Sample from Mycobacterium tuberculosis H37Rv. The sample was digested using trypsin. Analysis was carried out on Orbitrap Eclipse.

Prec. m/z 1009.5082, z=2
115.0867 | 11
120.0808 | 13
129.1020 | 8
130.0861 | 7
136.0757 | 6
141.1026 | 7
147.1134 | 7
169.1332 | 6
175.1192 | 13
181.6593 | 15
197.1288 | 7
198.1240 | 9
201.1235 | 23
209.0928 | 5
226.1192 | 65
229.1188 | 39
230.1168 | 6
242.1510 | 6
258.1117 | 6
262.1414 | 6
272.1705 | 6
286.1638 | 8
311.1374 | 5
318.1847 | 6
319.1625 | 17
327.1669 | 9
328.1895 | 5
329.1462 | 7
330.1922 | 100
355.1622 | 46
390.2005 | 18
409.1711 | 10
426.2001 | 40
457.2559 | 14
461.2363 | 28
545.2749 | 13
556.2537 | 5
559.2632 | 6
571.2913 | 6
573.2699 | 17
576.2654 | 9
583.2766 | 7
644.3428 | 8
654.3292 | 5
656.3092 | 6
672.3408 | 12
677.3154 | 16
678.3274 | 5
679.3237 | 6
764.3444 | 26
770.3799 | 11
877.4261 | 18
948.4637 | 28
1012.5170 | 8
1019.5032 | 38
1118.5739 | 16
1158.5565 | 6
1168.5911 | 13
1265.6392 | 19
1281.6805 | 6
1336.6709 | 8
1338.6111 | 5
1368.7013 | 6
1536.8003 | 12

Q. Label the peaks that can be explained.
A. 147.1134 y1, 262.1414 y2, 319.1625 y3, 390.2005 y4, 461.2363 y5, 576.2654 y6, 677.3154 y7, 764.3444 y8, 877.4261 y9, 948.4637 y10, 1019.5032 y11, 1118.5739 y12, 1265.6392 y13, 1336.6709 y14, 229.1188 b2, 328.1895 b3, 129.1020 y1-H2O, 130.0861 y1-NH3, 201.1235 a2, 242.1510 int(VAA), 258.1117 int(DAA), 311.1374 int(QEA-H2O), 318.1847 int(AFV), 329.1462 int(QEA), 355.1622 int(PQE), 426.2001 int(PQEA), 573.2699 int(PQEAF), 672.3408 int(PQEAFV), 120.0808 immonium F

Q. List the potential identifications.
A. VEVPQEAFVAALSTDAAGDK, probability 99%

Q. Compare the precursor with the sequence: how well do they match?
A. The m/z should be 1009.5075 in theory, so the error is +0.7 ppm.